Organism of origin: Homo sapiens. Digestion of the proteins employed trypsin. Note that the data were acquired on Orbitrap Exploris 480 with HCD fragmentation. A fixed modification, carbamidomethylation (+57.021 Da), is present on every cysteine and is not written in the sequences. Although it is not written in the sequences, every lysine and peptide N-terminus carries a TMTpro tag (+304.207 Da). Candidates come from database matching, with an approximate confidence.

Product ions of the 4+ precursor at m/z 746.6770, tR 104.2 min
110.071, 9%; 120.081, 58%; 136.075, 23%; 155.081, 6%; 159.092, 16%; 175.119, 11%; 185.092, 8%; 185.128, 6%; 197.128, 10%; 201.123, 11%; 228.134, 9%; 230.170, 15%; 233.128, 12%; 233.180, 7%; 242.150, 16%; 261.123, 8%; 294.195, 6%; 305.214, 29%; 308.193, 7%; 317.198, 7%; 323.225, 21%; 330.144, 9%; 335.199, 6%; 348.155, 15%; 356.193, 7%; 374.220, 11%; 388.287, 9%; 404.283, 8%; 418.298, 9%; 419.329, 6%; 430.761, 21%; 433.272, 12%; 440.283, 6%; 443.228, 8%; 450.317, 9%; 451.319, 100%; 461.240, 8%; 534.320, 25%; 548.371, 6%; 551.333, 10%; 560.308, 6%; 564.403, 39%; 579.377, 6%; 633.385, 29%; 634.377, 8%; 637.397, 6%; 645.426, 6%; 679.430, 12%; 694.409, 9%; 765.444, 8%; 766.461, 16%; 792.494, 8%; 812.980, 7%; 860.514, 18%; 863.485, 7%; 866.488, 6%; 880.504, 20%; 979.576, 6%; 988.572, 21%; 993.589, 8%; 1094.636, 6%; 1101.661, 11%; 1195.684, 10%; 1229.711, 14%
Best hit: QTVNLQLQPYSLVTTLNSDLK
Assignment confidence: 0.99
Elemental formula: C121[13C]14H225N29[15N]4O41 | Theoretical neutral mass: 2982.6887 Da | Error: -3.3 ppm | Cleavages seen: 15 of 20 | Protein match: Apolipoprotein B-100 (APOB, P04114) | Protein positions: 1782-1802
Peak assignments: 451.32 (y1), 564.40 (y2), 679.43 (y3), 766.46 (y4), 880.50 (y5), 993.59 (y6), 1094.64 (y7), 1195.68 (y8), 433.27 (b1), 534.32 (b2), 633.39 (b3), 860.51 (b5), 988.57 (b6), 1101.66 (b7), 1229.71 (b8), 863.49 (y5-NH3), 201.12 (internal TV), 228.13 (internal NL), 233.13 (internal PY-CO), 242.15 (internal LQ), 261.12 (internal PY), 330.14 (internal PYS-H2O), 348.16 (internal PYS), 356.19 (internal NLQ), 461.24 (internal PYSL), 560.31 (internal PYSLV), 136.08 (imm. Y), 305.21 (whole tag)